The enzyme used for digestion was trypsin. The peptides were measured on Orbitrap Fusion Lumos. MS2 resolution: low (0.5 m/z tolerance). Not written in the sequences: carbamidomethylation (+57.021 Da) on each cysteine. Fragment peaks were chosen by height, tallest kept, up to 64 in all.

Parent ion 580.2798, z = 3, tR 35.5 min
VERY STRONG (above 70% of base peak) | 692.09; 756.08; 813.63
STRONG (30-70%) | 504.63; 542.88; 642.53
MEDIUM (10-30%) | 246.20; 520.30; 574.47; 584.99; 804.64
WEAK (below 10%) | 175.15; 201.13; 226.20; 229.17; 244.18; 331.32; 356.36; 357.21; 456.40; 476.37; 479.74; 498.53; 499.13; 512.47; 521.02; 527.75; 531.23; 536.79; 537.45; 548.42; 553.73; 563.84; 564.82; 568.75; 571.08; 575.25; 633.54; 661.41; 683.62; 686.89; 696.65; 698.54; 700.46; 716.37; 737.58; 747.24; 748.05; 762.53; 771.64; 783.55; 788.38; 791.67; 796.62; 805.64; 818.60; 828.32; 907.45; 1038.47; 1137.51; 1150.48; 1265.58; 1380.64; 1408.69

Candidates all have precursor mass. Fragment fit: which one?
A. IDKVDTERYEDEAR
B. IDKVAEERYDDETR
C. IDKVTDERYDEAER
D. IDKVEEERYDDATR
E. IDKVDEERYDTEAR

E
b and y ions matched in the spectrum: 13 for A, 10 for B, 10 for C, 10 for D and 16 for E.

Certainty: very high
Explained peaks:
ion	m/z
y13++	813.63
y11++	692.09
y12++	756.08
y10++	642.53
y12+++	504.63
y13+++	542.88
prec-H2O+++	574.47
y9++	584.99
y8++	520.30
y2	246.20
y13-H2O++	804.64
y4	476.37
b4	456.40
a2	201.13
b6	700.46
y1	175.15